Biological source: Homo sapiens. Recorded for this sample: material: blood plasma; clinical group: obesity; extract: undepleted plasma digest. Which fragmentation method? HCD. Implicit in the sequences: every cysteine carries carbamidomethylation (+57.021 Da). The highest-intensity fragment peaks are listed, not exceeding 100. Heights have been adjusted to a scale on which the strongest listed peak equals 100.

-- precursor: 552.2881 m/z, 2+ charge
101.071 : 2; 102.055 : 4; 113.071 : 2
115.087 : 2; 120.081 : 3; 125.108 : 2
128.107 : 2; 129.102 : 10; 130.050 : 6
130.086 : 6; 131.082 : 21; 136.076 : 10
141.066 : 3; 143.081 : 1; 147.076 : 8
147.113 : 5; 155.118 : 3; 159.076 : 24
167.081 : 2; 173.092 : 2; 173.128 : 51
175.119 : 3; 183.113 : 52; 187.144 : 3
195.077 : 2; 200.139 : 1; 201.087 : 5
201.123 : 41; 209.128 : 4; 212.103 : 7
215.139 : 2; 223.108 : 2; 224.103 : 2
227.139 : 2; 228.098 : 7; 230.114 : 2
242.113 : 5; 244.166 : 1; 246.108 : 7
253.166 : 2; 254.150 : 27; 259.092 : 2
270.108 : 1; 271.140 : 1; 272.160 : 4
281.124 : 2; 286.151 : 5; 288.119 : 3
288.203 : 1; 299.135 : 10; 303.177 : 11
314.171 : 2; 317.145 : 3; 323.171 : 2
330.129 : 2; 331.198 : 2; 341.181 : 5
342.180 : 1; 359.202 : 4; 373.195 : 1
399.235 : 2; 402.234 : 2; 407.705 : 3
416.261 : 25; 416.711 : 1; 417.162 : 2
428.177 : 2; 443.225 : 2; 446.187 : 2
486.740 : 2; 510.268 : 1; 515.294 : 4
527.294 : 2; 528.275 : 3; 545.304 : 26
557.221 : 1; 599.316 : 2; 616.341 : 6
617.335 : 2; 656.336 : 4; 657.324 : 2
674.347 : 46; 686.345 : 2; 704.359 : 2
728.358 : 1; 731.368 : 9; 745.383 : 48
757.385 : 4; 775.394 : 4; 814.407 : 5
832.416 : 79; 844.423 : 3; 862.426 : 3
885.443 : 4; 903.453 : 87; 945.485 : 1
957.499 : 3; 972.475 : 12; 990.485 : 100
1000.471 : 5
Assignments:
990.485,y9
903.453,y8
832.416,y7
183.113,b2-H2O
173.128,a2
745.383,y6
674.347,y5
201.123,b2
254.150,b3-H2O
545.304,y4
416.261,y3
159.076,internal SA
131.082,internal SA-CO
972.475,y9-H2O
303.177,y2
147.076,y1
228.098,internal SAS-H2O
246.108,internal SAS
212.103,internal ASA-H2O
130.050,y1-NH3
201.087,internal AE
286.151,y2-NH3
814.407,y7-H2O
341.181,b4-H2O
885.443,y8-H2O
272.160,b3
102.055,imm. E
656.336,y5-H2O
317.145,internal SASA
957.499,b9
141.066,internal SA-H2O
528.275,y4-NH3
288.119,internal SAE
407.705,y7-H2O(2+)
486.740,y9-H2O(2+)
330.129,internal AEE
399.235,y3-NH3
101.071,imm. Q
417.162,internal SAEE
259.092,internal EE
443.225,y8-H2O(2+)
527.294,y4-H2O
657.324,y5-NH3
173.092,internal AE-CO
230.114,internal ASA
244.166,a3
416.711,y7(2+)
270.108,internal SAE-H2O
373.195,y6(2+)
728.358,y6-NH3
Sequence: ISASAEELRQ 99%
PTMs: none
Formula: C45H78N14O18
Intensity explained: 83%
Backbone bonds with an ion: 9 of 9
Protein's organism: Homo sapiens
Neutral mass: 1102.562 Da
Residues whose order the peaks leave open: none